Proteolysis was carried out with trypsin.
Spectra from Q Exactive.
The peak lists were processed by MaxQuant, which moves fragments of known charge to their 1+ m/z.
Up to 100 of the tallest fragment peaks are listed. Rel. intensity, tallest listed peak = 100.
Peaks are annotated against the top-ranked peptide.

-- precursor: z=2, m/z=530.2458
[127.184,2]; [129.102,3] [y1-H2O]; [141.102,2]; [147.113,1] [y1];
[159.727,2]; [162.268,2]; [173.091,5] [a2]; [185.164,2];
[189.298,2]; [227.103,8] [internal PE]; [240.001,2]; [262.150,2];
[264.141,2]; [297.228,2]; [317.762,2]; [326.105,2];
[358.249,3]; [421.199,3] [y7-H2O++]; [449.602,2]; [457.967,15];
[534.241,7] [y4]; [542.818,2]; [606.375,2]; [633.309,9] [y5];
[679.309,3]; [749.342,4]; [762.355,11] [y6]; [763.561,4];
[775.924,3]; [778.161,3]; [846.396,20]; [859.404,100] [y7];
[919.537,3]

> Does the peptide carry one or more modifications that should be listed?
No.

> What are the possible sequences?
EAPEVEEEK
Probability correct: 99%

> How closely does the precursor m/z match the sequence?
Calculated m/z 530.2457 implies an error of +0.2 ppm.

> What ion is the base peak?
m/z 859.404 represents y7, namely the last 7 residues (PEVEEEK), charge 1+.

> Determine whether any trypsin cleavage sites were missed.
Count: 0.

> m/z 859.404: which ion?
m/z 859.404 is y7: the last 7 residues (PEVEEEK), charge 1+.